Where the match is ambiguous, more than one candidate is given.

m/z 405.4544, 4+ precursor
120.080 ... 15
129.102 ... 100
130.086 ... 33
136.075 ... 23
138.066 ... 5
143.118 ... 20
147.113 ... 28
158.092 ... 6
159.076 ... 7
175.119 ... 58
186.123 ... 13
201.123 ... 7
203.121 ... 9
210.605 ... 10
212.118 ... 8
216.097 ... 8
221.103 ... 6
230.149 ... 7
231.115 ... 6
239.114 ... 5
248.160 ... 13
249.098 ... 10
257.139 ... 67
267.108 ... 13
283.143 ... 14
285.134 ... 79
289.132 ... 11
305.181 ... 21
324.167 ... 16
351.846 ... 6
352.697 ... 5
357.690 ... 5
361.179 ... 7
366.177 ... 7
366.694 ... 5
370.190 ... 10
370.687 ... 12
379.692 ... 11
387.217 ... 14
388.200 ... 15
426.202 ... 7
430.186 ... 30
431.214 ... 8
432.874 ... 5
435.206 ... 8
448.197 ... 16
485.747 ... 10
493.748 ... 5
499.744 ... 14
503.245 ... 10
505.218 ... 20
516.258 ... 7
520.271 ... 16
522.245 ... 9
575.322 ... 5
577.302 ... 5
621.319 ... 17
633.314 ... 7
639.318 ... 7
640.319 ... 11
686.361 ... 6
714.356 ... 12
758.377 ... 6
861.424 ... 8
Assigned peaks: 147.113 y1 +K | 248.160 y2 +T | 305.181 y3 +G | 520.271 y5 +NT | 621.319 y6 +T | 758.377 y7 +H | 379.692 y7++ | 493.748 y9++ +VE | 285.134 b2 +HF | 448.197 b3 +Y | 505.218 b4 +G | 633.314 b5 +K | 366.694 b6++ +V | 861.424 b7 +E | 431.214 b7++ | 499.744 b8++ +H | 129.102 y1-H2O | 130.086 y1-NH3 | 230.149 y2-H2O | 503.245 y5-NH3 | 370.687 y7-H2O++ | 435.206 y8-H2O++ | 577.302 y11-H2O++ | 430.186 b3-H2O | 357.690 b6-H2O++ | 257.139 a2 | 159.076 int TG | 186.123 int GK | 216.097 int TN | 221.103 int HT-H2O | 239.114 int HT | 249.098 int EH-H2O | 267.108 int EH | 366.177 int VEH | 120.080 immonium F | 136.075 immonium Y
Top hit: HFYGKVEHTNTGTK, probability 0.99
Modifications: none | Precursor error: -0.9 ppm | Bonds covered: 11 of 13 | Protein: Glycogen phosphorylase, liver form (PYGL, P06737) | Protein positions: 202-215 | Species: Homo sapiens | Measured neutral mass: 1617.788 Da | Residues whose order the peaks leave open: H1-F2, N10-T11

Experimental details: Source organism: Homo sapiens. Experimental condition: clinical group: histologically normal; time: fetal; material: liver; extract: basic reversed-phase peptide fractionation; method: basic reversed-phase fractionation, LTQ Orbitrap Elite; fraction: 31. Dissociation method: HCD.